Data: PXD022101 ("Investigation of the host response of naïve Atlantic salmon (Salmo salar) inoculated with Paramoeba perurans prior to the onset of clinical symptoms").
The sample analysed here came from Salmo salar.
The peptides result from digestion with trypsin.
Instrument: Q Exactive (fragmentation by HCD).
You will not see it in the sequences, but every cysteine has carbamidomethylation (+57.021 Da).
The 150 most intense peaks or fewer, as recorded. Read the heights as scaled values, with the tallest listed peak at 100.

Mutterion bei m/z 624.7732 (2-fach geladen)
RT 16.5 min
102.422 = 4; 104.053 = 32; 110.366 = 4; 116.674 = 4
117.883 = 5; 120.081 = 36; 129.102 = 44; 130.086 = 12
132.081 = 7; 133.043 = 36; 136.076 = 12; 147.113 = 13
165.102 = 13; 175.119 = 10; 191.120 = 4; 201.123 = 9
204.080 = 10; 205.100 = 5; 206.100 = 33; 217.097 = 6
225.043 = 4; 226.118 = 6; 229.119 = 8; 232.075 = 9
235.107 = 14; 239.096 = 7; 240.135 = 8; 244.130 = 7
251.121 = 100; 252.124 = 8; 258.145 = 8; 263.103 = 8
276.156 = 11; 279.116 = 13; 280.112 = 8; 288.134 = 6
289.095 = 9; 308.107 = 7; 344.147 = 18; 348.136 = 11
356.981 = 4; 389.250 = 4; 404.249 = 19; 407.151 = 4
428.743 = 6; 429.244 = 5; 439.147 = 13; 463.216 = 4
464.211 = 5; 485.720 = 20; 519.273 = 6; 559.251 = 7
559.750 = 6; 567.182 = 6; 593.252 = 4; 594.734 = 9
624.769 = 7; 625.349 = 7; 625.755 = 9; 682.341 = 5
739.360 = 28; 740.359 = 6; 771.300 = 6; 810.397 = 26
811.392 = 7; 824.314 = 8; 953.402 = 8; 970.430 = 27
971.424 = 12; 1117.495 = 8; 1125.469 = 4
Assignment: MFCAGYDKEK (99%)
Monoisotopic mass: 1247.5315 Da
Species: Salmo salar
Observed mass: 1247.532 Da
Matched peaks: 104.05: imm. M; 120.08: imm. F; 129.10: y1-H2O; 130.09: y1-NH3; 133.04: imm. C(cam); 136.08: imm. Y; 147.11: y1; 204.08: int(CA-CO); 232.08: int(CA); 244.13: int(DK); 251.12: a2; 252.12: a2 M+1; 258.15: y2-H2O; 276.16: y2; 279.12: b2; 280.11: int(FC-CO); 289.10: int(CAG); 308.11: int(FC); 404.25: y3; 439.15: b3; 464.21: int(GYDK); 485.72: y8²⁺; 519.27: y4; 559.25: y9²⁺; 559.75: y9²⁺ M+1; 624.77: p²⁺; 682.34: y5; 739.36: y6; 740.36: y6 M+1; 810.40: y7; 953.40: y8-NH3; 970.43: y8; 1117.50: y9